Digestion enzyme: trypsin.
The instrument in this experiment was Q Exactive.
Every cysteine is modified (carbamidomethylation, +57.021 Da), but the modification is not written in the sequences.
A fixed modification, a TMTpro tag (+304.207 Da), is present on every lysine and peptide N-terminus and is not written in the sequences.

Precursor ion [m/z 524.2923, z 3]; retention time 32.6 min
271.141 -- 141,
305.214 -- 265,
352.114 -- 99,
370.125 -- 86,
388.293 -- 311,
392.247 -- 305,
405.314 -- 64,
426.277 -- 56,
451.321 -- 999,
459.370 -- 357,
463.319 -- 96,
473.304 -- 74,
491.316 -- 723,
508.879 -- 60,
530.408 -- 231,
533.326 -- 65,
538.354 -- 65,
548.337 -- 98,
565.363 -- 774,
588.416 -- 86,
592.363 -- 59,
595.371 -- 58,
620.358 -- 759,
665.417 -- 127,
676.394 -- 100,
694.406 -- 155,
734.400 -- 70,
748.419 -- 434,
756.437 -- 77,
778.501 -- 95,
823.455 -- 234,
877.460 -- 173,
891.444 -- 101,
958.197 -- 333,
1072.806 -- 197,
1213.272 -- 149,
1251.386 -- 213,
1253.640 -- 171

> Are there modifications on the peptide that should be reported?
Nope.

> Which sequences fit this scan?
SVEQEENK
Conf.: very high

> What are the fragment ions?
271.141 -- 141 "?",
305.214 -- 265 "cleaved tag",
352.114 -- 99 "?",
370.125 -- 86 "?",
388.293 -- 311 "?",
392.247 -- 305 "b(1)",
405.314 -- 64 "?",
426.277 -- 56 "?",
451.321 -- 999 "y(1)",
459.370 -- 357 "?",
463.319 -- 96 "a(2)",
473.304 -- 74 "b(2)-H2O",
491.316 -- 723 "b(2)",
508.879 -- 60 "?",
530.408 -- 231 "?",
533.326 -- 65 "?",
538.354 -- 65 "?",
548.337 -- 98 "y(2)-NH3",
565.363 -- 774 "y(2)",
588.416 -- 86 "?",
592.363 -- 59 "a(3)",
595.371 -- 58 "?",
620.358 -- 759 "b(3)",
665.417 -- 127 "?",
676.394 -- 100 "y(3)-H2O",
694.406 -- 155 "y(3)",
734.400 -- 70 "?",
748.419 -- 434 "b(4)",
756.437 -- 77 "?",
778.501 -- 95 "?",
823.455 -- 234 "y(4)",
877.460 -- 173 "b(5)",
891.444 -- 101 "?",
958.197 -- 333 "?",
1072.806 -- 197 "?",
1213.272 -- 149 "?",
1251.386 -- 213 "?",
1253.640 -- 171 "?"